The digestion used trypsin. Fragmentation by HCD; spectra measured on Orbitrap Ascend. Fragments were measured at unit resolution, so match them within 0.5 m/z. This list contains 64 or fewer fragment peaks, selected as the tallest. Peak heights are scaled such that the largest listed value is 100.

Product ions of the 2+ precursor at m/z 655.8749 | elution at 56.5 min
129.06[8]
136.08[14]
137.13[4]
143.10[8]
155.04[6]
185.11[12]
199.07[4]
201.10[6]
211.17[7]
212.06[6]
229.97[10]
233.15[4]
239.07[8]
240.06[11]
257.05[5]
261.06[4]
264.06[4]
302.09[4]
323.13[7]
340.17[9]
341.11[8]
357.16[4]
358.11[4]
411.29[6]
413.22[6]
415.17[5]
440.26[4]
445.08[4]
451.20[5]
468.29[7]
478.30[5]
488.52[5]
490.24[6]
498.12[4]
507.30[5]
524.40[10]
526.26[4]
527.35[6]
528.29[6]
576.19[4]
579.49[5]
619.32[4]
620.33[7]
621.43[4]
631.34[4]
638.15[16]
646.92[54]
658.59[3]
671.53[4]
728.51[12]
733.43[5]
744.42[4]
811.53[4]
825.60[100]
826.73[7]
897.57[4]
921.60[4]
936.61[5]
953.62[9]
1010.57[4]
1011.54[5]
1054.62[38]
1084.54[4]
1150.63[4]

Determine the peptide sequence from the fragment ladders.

Charge 2+ and m/z 655.8749 put the neutral mass of the precursor at 1309.735 Da.

y ladder from the C-terminus, baseline water + proton = 19.018:
y 185.11: +166.09 = an unassigned stretch
y 411.29: +226.18 = a gap that could be E + P, or L/I + L/I
y 524.40: +113.11 = L/I
y 671.53: +147.13 = F
y 728.51: +56.98 = G
y 825.60: +97.09 = P
y 953.62: +128.02 = K/Q
y 1054.62: +101.00 = T
Between the last y ion and the whole peptide (MH+): 256.12 = maybe K/Q + K/Q

Combined: [256.12]T(K/Q)PGFL[226.18][166.09]. These steps give only the mass of each gap. Mass does not tell L from I, so L stands for either.

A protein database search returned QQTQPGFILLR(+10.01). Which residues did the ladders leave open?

256.12: QQ, 256.117 by calculation
226.18: LL, 226.168 by calculation
166.09: R(+10.01), 166.109 by calculation
Calculated mass 1309.738 Da; observed 1309.735 Da.

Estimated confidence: 99%
Explained peaks: 185.11 = y1, 411.29 = y3, 524.40 = y4, 671.53 = y5, 728.51 = y6, 825.60 = y7, 953.62 = y8, 1054.62 = y9, 358.11 = b3, 936.61 = y8-NH3, 239.07 = b2-H2O, 240.06 = b2-NH3, 340.17 = b3-H2O, 468.29 = b4-H2O, 646.92 = prec-H2O^2, 826.73 = y7 13C